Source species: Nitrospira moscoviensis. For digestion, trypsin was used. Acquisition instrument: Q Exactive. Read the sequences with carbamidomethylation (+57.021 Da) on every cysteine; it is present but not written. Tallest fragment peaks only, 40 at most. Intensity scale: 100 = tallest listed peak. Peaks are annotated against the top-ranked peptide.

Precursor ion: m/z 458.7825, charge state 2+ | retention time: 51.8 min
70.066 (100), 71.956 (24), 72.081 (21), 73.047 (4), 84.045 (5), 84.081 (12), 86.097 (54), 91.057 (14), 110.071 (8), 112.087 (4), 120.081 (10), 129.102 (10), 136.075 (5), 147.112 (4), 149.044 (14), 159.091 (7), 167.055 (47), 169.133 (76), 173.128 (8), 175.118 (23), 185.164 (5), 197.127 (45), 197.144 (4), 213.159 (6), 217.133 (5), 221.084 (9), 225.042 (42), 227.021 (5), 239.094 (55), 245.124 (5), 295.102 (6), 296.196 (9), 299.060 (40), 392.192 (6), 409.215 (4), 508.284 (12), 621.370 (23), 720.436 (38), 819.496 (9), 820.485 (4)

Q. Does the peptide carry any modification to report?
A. No.

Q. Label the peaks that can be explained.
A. 70.066 [Imm-P], 169.133 [a2], 86.097 [Imm-L/I], 197.127 [b2], 720.436 [y6], 621.370 [y5], 175.118 [y1], 72.081 [Imm-V], 508.284 [y4], 120.081 [Imm-F], 819.496 [y7], 296.196 [b3], 213.159 [int. VL], 392.192 [y3-17], 245.124 [y2-17], 185.164 [int. VL-28], 409.215 [y3], 112.087 [Imm-R-17]

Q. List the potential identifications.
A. {"PVVLVFSR": "secure"}

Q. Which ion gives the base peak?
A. Ion Imm-P is the peak at m/z 70.066: the immonium ion of proline.